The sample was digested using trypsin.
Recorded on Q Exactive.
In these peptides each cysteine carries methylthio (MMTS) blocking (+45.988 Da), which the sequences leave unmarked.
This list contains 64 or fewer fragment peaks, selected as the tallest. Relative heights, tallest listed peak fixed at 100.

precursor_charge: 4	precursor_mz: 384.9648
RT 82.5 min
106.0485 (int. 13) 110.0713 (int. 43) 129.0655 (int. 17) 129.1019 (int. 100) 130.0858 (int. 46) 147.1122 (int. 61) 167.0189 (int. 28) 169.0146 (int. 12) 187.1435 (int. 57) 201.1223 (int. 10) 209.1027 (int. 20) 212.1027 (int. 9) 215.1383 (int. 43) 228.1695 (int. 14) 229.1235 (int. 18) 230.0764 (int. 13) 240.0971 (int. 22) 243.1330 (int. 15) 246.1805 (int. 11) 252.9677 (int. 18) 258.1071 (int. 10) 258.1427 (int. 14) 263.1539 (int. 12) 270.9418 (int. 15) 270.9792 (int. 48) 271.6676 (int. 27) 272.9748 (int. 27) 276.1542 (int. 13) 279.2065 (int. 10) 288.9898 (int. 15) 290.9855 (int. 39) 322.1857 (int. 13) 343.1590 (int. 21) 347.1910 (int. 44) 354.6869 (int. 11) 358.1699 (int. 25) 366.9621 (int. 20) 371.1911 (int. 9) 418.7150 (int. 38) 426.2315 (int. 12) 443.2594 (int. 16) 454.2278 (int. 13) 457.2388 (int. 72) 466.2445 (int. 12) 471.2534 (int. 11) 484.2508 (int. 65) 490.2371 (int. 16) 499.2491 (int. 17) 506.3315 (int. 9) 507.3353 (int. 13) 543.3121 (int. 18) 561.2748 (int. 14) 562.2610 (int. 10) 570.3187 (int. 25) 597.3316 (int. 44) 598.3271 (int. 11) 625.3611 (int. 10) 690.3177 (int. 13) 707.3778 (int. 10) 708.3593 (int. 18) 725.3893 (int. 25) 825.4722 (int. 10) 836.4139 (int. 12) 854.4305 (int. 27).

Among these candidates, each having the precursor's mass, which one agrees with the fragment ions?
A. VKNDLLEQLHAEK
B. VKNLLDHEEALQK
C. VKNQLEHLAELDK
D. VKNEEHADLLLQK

Choice A, VKNDLLEQLHAEK. Matched b and y ions by option: 11 for A, 4 for B, 3 for C and 4 for D.

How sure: firm
Peak labels: 129.1019 (y1-H2O); 457.2388 (b4); 484.2508 (y4); 147.1122 (y1); 130.0858 (y1-NH3); 347.1910 (y3); 597.3316 (y5); 215.1383 (int(LE-CO)); 110.0713 (immonium H); 418.7150 (y7-H2O++); 854.4305 (y7); 570.3187 (b5); 358.1699 (int(KND)); 725.3893 (y6); 240.0971 (int(EQ-H2O)); 343.1590 (int(NDL)); 209.1027 (int(HA)); 708.3593 (y6-NH3); 229.1235 (b4++); 243.1330 (int(LE)); 228.1695 (b2); 258.1427 (y2-H2O); 276.1542 (y2); 230.0764 (int(ND)); 322.1857 (int(LHA)); 466.2445 (y4-H2O); 836.4139 (y7-H2O); 354.6869 (y6-NH3++); 471.2534 (int(KNDL)); 707.3778 (y6-H2O); 258.1071 (int(EQ)); 371.1911 (int(LEQ))